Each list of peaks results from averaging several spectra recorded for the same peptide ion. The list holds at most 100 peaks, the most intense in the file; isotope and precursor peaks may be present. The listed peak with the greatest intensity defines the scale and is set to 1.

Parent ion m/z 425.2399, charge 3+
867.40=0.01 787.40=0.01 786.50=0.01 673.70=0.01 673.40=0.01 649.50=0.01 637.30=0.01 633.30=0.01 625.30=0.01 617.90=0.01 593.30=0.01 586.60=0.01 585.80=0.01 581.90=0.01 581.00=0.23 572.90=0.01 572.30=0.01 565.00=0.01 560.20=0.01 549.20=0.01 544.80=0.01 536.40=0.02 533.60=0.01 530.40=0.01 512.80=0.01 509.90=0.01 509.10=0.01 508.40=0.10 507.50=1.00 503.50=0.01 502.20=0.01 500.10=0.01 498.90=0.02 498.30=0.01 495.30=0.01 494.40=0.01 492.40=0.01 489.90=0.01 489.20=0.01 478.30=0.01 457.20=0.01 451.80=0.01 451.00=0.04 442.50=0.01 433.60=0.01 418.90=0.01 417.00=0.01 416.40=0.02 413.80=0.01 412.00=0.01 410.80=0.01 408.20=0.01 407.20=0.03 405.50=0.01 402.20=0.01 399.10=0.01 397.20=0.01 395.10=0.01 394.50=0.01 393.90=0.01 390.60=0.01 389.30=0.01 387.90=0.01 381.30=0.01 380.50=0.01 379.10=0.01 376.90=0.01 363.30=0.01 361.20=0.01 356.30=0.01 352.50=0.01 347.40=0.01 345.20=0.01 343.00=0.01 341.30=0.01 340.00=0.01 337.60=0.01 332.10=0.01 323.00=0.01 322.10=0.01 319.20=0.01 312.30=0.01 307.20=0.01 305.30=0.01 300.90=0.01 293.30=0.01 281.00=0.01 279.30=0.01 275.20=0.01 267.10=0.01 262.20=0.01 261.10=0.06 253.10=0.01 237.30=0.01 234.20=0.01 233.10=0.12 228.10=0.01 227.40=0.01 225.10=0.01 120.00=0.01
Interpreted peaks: 233.10 a2+, 261.10 b2+, 451.00 y7++, 507.50 y8++, 581.00 y9++
Proposed peptide: LFINLHFNQK
Assignment confidence: very strong
Chemical formula: C61H92N16O14
Calculated monoisotopic mass: 1272.6979 Da
Matched intensity: 72%
Order not fixed by the main ion series: N4-K10

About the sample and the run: Origin (species): Schizosaccharomyces pombe. These are CID spectra. Fragments were measured at unit resolution, so match them within 0.5 m/z.